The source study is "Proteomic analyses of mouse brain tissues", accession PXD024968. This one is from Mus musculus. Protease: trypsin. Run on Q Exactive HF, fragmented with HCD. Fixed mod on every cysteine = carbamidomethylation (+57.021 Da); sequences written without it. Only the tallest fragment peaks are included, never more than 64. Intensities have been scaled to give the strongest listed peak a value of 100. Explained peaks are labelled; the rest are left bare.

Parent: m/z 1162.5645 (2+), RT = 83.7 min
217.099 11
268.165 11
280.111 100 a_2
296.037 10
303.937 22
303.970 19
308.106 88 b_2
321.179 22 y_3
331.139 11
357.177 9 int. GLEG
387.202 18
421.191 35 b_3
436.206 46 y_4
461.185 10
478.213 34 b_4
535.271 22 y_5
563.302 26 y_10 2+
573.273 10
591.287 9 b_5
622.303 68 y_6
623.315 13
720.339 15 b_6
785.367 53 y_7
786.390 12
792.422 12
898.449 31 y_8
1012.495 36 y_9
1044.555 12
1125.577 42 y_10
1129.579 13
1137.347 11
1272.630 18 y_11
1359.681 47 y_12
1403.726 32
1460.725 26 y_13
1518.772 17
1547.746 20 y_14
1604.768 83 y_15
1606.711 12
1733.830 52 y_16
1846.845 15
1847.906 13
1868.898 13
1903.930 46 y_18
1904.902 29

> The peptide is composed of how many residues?
A total of 21 residues.

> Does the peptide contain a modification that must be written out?
Modifications to report: none.

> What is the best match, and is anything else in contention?
CFIGLEGSTSFLNLYSVDSSK [secure, 99%]

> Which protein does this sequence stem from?
Titin (Ttn, A2ASS6), residues 6264 to 6284.